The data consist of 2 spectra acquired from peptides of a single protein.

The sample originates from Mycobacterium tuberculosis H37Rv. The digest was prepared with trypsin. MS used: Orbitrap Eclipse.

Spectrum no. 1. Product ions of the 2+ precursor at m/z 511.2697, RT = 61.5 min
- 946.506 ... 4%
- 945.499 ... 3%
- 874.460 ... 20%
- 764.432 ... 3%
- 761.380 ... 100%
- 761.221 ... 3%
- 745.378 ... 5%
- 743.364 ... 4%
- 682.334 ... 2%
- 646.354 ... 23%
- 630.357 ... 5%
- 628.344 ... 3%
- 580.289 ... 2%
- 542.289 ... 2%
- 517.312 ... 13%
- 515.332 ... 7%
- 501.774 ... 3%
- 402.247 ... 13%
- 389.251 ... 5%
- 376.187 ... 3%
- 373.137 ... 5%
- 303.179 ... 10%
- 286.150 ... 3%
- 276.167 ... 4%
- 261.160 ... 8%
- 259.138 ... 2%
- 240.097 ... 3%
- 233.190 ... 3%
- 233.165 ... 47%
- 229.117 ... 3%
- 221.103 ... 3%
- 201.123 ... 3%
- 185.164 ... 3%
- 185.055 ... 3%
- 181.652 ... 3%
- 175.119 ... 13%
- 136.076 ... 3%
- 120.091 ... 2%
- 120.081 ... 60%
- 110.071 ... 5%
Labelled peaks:
175.119,y1 +R
276.167,y2 +T
389.251,y3 +L
517.312,y4 +Q
646.354,y5 +E
761.380,y6 +D
874.460,y7 +L
261.160,b2 +FL
376.187,b3 +D
259.138,y2-NH3
628.344,y5-H2O
743.364,y6-H2O
233.165,a2
201.123,int LD-CO
229.117,int LD
373.137,int DEQ
120.081,F immonium
Top hit: FLDEQLTR
Conf.: near certain, 99%

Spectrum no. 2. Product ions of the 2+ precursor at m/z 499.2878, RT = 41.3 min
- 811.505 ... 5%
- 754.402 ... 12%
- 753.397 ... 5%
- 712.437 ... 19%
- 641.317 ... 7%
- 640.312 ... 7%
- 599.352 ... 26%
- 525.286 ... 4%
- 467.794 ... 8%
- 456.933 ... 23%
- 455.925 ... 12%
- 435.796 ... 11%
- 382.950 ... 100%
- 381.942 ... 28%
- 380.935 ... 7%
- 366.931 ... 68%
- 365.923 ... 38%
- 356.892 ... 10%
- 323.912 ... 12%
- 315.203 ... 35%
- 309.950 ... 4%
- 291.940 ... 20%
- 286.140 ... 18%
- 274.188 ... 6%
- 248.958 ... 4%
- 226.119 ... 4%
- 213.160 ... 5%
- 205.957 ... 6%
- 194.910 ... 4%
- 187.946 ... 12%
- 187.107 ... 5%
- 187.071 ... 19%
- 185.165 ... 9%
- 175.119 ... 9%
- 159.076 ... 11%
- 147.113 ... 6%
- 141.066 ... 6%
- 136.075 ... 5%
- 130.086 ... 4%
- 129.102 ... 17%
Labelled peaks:
147.113,y1 +K
315.203,y3 +PA
599.352,y6 +VGQ
712.437,y7 +L
811.505,y8 +V
187.071,b2 +GE
286.140,b3 +V
129.102,y1-H2O
130.086,y1-NH3
159.076,a2
Top hit: GEVLVGQPAK
Conf.: near certain, 99%

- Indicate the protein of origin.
  Chaperone protein DnaK (dnaK, P9WMJ9).

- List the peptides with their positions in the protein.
  GEVLVGQPAK (46-55), FLDEQLTR (268-275).

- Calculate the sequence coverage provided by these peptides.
  The sequence coverage is 18 of 625 residues, equal to 3%.